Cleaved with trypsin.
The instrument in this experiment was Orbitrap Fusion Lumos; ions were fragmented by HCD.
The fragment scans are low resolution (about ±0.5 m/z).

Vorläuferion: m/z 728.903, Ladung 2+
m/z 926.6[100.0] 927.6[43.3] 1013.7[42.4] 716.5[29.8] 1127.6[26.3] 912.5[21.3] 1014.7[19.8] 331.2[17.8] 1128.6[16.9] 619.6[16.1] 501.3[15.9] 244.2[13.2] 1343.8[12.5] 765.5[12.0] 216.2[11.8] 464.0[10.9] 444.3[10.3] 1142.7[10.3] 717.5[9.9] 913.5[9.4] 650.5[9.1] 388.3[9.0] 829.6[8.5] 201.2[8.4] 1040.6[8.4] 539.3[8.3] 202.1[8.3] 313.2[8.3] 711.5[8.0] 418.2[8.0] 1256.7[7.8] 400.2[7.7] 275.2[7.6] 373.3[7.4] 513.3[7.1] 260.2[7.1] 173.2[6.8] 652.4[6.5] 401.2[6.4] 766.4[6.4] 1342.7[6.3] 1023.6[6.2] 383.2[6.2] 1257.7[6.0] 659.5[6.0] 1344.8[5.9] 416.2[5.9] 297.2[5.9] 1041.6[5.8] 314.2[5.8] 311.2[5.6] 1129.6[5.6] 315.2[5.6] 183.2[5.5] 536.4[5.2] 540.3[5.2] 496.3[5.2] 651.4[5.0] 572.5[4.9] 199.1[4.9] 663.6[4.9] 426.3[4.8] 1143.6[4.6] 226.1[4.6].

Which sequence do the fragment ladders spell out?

Neutral precursor mass: 1455.791 Da, from m/z 728.903 at charge 2+.

y series, C-terminal end first, starting from the mass of water plus a proton (19.018):
y(n) 275.2: +256.2 = tentatively K/Q + K/Q
y(n) 388.3: +113.1 = L/I
y(n) 501.3: +113.0 = L/I
y(n) 572.5: +71.2 = A
y(n) 659.5: +87.0 = S
y(n) 716.5: +57.0 = G
y(n) 829.6: +113.1 = L/I
y(n) 926.6: +97.0 = P
y(n) 1013.7: +87.1 = S
y(n) 1142.7: +129.0 = E
y(n) 1256.7: +114.0 = N
y(n) 1343.8: +87.1 = S
From the final y ion to the whole peptide (MH+): 113.0 = L/I

b series, read from the N-terminus, starting from a proton (1.007):
b2 201.2: +200.2 = a gap (could be A + E, or L/I + S, or T + V, in either order)
b3 315.2: +114.0 = N
b4 444.3: +129.1 = E

Combined: LSNESPLGSALL{256.2}. These steps give only the mass of each gap. Mass does not tell L from I, so L stands for either.

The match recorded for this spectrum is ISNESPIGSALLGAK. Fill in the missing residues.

The gap of 256.2 is GAK, calculated 256.154.
Peptide mass: 1455.793 Da (calculated).

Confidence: secure
Assigned peaks: 173.2 [a2]; 183.2 [b2-H2O]; 201.2 [b2]; 275.2 [y3]; 297.2 [b3-H2O]; 315.2 [b3]; 388.3 [y4]; 416.2 [a4]; 426.3 [b4-H2O]; 444.3 [b4]; 464.0 [y10²⁺]; 501.3 [y5]; 513.3 [b5-H2O]; 572.5 [y6]; 659.5 [y7]; 716.5 [y8]; 717.5 [y8 iso1]; 829.6 [y9]; 926.6 [y10]; 927.6 [y10 iso1]; 1013.7 [y11]; 1014.7 [y11 iso1]; 1142.7 [y12]; 1143.6 [y12 iso1]; 1256.7 [y13]; 1257.7 [y13 iso1]; 1343.8 [y14]; 1344.8 [y14 iso1]